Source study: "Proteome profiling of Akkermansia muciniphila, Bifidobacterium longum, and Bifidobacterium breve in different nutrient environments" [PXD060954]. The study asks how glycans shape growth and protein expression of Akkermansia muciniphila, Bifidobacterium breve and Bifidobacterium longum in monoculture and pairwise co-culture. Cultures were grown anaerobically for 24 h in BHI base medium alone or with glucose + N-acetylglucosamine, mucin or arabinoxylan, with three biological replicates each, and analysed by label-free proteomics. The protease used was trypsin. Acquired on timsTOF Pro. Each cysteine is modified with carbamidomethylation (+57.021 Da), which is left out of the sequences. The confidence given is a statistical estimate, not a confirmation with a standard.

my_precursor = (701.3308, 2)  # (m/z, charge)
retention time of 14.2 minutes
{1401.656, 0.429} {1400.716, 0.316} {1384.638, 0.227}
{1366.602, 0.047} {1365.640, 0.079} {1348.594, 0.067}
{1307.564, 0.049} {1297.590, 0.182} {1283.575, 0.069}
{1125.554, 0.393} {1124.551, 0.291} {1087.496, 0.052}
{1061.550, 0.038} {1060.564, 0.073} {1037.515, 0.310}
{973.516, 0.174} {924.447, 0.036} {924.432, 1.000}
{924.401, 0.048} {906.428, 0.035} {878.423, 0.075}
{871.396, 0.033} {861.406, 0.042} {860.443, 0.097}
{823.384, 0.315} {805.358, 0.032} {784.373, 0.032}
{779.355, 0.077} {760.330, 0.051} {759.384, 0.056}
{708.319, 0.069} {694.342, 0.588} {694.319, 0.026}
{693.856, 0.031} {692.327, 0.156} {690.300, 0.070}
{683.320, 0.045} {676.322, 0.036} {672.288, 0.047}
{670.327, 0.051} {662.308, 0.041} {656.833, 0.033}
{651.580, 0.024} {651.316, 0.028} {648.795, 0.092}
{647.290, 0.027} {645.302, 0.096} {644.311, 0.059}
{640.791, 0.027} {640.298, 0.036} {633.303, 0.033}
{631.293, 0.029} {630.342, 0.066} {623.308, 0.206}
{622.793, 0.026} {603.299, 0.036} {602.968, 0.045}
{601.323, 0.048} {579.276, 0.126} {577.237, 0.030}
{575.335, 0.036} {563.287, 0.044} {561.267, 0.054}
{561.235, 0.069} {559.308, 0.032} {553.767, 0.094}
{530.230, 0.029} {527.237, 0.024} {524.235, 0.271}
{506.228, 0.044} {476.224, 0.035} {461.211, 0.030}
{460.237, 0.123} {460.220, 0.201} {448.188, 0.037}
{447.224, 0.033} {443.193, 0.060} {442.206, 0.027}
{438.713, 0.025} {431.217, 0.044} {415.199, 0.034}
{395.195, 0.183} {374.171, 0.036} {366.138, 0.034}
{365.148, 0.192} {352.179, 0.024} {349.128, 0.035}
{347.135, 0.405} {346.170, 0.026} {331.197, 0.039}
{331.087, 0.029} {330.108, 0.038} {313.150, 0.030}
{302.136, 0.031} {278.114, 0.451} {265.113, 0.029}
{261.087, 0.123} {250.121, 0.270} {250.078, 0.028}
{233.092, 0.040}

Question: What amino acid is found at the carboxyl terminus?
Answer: The residue is lysine (K).

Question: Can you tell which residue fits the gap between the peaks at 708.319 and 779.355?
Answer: The separation is 71.036, consistent with alanine (A) at residue mass 71.037.

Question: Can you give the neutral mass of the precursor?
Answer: First m/z − 1.00728, then × 2: 1400.647 Da.

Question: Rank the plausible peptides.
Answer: NYSITEAVETM[Oxidation]K
Confidence: 99%

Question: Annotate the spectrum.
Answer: 250.121 (a2); 261.087 (b2-NH3); 278.114 (b2); 302.136 (TEA internal); 331.197 (y3-CH4SO); 347.135 (b3-H2O); 365.148 (b3); 395.195 (y3); 460.220 (b4-H2O); 460.237 (y4-CH4SO); 506.228 (y4-H2O); 524.235 (y4); 553.767 (y10-H2O^2); 559.308 (y5-CH4SO); 561.267 (b5-H2O); 579.276 (b5); 623.308 (y5); 630.342 (y6-CH4SO); 644.311 (y11^2); 692.327 (precursor-H2O^2); 694.342 (y6); 708.319 (b6); 759.384 (y7-CH4SO); 779.355 (b7); 823.384 (y7); 878.423 (b8); 906.428 (y8-H2O); 924.432 (y8); 973.516 (y9-CH4SO); 1037.515 (y9); 1124.551 (y10); 1125.554 (y10 M+1); 1401.656 (precursor)

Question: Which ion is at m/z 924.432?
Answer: m/z 924.432 is y8: the last 8 residues (TEAVETMK), charge 1+.

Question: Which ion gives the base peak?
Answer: Assignment for m/z 924.432: y8, i.e. the last 8 residues (TEAVETMK), charge 1+.

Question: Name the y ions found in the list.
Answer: y3, y4, y5, y6, y7, y8, y9, y10 and y11.

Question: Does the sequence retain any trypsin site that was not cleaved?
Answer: None were missed.